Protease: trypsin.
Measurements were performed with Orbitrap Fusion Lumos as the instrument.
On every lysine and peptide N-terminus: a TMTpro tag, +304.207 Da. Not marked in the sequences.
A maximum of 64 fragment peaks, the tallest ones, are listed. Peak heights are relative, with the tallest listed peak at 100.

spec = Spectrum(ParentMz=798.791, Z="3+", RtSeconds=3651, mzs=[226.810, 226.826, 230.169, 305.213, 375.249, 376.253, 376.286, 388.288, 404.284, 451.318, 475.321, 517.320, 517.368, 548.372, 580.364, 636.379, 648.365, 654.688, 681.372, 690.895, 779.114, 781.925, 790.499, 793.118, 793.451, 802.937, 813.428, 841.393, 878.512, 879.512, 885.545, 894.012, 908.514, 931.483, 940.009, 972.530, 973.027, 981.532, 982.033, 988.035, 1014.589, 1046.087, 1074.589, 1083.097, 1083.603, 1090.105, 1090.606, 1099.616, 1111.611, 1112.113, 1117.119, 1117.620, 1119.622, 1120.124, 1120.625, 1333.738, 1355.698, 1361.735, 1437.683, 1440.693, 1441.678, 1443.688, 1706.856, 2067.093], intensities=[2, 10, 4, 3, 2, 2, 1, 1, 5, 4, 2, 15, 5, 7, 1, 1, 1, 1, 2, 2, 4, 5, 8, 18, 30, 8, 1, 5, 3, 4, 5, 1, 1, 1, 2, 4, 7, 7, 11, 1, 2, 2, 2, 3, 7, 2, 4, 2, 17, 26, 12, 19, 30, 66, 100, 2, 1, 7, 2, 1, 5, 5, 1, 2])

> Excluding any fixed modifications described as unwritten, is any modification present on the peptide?
The answer is no.

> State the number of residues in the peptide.
15 residues in total.

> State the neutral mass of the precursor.
By the relation M = (m/z − 1.00728) × 3, M is 2393.351 Da.

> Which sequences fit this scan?
VLPRDEFAESRPLEK
Confidence: firm
Competing matches: none

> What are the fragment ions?
793.451 -> p-NH3+++ M+1 | 793.118 -> p-NH3+++ | 517.320 -> y6++ | 790.499 -> y4 | 802.937 -> b11++ | 1361.735 -> b9 | 973.027 -> b14++ M+1 | 404.284 -> b1 | 885.545 -> b5 | 517.368 -> b2 | 972.530 -> b14++ | 451.318 -> y1 | 305.213 -> intact tag | 1014.589 -> b6 | 1333.738 -> a9 | 690.895 -> y9++ | 681.372 -> b9++ | 580.364 -> y2 | 376.286 -> a1